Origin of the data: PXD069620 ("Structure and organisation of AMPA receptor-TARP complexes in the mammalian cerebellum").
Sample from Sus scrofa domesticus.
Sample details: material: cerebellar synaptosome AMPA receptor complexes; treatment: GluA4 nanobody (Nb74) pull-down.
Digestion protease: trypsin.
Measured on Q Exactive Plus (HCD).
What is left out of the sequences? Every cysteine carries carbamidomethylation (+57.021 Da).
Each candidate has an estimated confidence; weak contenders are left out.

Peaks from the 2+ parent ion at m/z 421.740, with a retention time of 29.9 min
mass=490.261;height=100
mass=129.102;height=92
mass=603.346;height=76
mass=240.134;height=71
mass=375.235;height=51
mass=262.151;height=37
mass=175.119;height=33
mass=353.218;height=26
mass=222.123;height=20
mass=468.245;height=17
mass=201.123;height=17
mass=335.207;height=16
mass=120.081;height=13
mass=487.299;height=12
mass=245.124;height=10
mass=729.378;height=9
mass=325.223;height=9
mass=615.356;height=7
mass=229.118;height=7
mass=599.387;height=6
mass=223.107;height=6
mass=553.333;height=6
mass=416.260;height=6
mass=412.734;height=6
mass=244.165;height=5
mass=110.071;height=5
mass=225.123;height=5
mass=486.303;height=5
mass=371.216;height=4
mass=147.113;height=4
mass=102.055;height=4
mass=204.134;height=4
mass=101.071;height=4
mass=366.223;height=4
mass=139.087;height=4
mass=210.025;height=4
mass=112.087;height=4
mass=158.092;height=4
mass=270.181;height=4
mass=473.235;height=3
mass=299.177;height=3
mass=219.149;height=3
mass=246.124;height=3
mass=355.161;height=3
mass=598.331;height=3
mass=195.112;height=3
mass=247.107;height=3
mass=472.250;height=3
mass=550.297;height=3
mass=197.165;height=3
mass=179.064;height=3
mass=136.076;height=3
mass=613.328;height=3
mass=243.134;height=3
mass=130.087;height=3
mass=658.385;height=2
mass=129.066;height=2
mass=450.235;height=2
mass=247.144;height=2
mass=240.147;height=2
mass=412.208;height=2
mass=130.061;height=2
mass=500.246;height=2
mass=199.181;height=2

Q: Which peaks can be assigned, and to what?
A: 175.119 = y1 +R | 262.151 = y2 +S | 375.235 = y3 +I | 490.261 = y4 +D | 603.346 = y5 +I | 366.223 = y6++ +K | 240.134 = b2 +[Gln->pyro-Glu]-QK | 353.218 = b3 +I | 468.245 = b4 +D | 158.092 = y1-NH3 | 245.124 = y2-NH3 | 472.250 = y4-H2O | 473.235 = y4-NH3 | 222.123 = b2-H2O | 223.107 = b2-NH3 | 335.207 = b3-H2O | 450.235 = b4-H2O | 325.223 = a3 | 412.734 = parent-H2O++ | 201.123 = int(IS) | 229.118 = int(ID) | 101.071 = immonium Q | 112.087 = immonium R-NH3

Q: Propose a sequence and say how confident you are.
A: [Gln->pyro-Glu]-QKIDISR 0.99

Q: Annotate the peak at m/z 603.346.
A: The ion observed at m/z 603.346 is y5. It represents the last 5 residues (IDISR), charge 1+.

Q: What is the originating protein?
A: Glutamate receptor (A0A480ECV5), residues 318 to 324; the same sequence is also encoded elsewhere (other genes: 6).

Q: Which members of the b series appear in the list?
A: b2, b3 and b4.